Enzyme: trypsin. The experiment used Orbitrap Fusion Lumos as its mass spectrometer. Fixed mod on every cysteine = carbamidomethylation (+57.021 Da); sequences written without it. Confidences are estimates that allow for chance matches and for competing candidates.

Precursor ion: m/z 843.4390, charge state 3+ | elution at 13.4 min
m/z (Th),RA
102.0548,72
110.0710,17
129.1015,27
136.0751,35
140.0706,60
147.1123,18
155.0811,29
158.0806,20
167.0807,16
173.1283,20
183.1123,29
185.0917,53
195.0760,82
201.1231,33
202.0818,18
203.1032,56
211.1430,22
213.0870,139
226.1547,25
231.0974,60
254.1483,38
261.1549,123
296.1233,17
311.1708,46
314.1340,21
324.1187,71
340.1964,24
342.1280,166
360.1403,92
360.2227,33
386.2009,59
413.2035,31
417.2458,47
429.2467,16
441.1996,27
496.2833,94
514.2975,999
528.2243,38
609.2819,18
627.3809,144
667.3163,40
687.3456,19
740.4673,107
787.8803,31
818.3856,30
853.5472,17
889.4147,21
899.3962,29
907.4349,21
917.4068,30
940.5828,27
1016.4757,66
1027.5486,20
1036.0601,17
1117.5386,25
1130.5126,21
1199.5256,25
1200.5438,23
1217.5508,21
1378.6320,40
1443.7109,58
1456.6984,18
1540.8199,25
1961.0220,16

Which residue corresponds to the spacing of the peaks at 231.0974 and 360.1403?
The difference is 129.0429, which corresponds to glutamate (E), residue mass 129.0426.

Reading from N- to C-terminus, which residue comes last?
K (lysine).

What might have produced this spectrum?
ETEVSSNQLHSYVNSILIPGVGGK
Match probability: 99%

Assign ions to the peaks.
147.1123 y1
261.1549 y3
360.2227 y4
417.2458 y5
514.2975 y6
627.3809 y7
740.4673 y8
853.5472 y9
940.5828 y10
231.0974 b2
360.1403 b3
129.1015 y1-H2O
213.0870 b2-H2O
342.1280 b3-H2O
441.1996 b4-H2O
528.2243 b5-H2O
102.0548 a1
203.1032 a2
155.0811 internal-PG
173.1283 internal-SI-CO
183.1123 internal-SI-H2O
201.1231 internal-SI
202.0818 internal-SN
211.1430 internal-IP
254.1483 internal-PGV
311.1708 internal-PGVG
110.0710 H immonium
136.0751 Y immonium

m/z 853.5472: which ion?
Ion: y9. m/z: 853.5472. Corresponds to the last 9 residues (ILIPGVGGK), charge 1+.